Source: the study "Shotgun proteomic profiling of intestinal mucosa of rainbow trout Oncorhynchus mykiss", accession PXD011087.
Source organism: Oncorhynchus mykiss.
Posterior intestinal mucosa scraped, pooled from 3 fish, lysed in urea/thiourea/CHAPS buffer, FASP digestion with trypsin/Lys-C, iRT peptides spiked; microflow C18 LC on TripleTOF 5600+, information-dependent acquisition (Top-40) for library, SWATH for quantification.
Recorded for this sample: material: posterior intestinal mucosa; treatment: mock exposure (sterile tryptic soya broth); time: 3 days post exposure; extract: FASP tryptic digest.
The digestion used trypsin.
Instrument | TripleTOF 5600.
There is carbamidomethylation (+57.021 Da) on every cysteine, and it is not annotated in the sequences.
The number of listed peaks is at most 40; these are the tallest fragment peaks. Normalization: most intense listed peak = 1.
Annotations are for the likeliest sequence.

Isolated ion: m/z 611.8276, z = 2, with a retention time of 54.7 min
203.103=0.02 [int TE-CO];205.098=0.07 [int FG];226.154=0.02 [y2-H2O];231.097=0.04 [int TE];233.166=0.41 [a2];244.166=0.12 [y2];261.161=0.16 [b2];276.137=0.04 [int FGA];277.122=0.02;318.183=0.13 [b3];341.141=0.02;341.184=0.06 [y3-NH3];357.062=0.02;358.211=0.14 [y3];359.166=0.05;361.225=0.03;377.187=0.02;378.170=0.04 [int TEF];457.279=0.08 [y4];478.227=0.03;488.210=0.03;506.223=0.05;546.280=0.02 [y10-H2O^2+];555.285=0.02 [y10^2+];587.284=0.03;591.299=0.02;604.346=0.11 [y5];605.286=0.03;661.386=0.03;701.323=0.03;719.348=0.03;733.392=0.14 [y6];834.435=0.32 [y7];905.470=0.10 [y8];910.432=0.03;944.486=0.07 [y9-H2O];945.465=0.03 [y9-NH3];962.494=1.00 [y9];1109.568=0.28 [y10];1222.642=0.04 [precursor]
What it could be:
1) IFGATEFVNPK (prob. 0.99)
Elemental formula: C58H87N13O16
Monoisotopic mass: 1221.6394 Da
Mass error: +1.0 ppm
Bonds covered: 9 of 10
Taxon: Oncorhynchus mykiss
Measured neutral mass: 1221.641 Da
Order not fixed by the main ion series: P10-K11